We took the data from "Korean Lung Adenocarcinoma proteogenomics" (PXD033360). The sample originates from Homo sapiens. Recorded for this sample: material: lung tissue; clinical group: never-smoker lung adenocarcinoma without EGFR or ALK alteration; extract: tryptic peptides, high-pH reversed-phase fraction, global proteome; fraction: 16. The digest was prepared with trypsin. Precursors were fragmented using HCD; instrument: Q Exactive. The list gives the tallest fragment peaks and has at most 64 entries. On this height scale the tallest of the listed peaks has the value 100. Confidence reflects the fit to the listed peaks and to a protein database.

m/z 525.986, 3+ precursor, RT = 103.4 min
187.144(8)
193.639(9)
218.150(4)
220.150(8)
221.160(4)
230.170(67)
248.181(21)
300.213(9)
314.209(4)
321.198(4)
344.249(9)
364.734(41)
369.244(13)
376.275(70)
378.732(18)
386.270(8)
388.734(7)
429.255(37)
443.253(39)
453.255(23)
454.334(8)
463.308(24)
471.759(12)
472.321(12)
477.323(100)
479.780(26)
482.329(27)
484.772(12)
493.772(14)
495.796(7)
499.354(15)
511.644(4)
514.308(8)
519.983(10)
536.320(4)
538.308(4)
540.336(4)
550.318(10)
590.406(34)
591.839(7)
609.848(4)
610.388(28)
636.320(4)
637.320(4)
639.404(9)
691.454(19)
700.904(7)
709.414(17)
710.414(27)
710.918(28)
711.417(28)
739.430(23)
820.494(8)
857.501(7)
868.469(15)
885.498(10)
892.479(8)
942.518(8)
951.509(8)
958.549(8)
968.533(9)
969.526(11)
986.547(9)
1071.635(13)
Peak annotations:
y1 376.28
y2 477.32
y3 590.41
y4 691.45
y5 820.49
b1 386.27
b1++ 193.64
b2 499.35
b3++ 314.21
b4++ 378.73
b5 885.50
b5++ 443.25
b6 986.55
b6++ 493.77
b7++ 550.32
b2-NH3 482.33
b3-NH3 610.39
b4-NH3 739.43
b5-NH3 868.47
b6-H2O 968.53
b6-NH3 969.53
b6-H2O++ 484.77
b8-H2O++ 591.84
a5 857.50
a6 958.55
prec-H2O+++ 519.98
cleaved tag 230.17
First choice: (tmt)-RLQEETLTK(tmt)
Assignment confidence: 99%
Modifications: a TMT 6/10/11-plex tag on the N-terminus and a TMT 6/10/11-plex tag on K9
Calculated mass: 1574.9398 Da
Intensity explained: 56%
Bonds covered: 8 of 8
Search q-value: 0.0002
Source protein: KH domain-containing, RNA-binding, signal transduction-associated protein 3 (KHDRBS3, O75525)
Position in protein: 86-94
Protein's organism: Homo sapiens
Measured neutral mass: 1574.936 Da
Residues the ladder does not order: none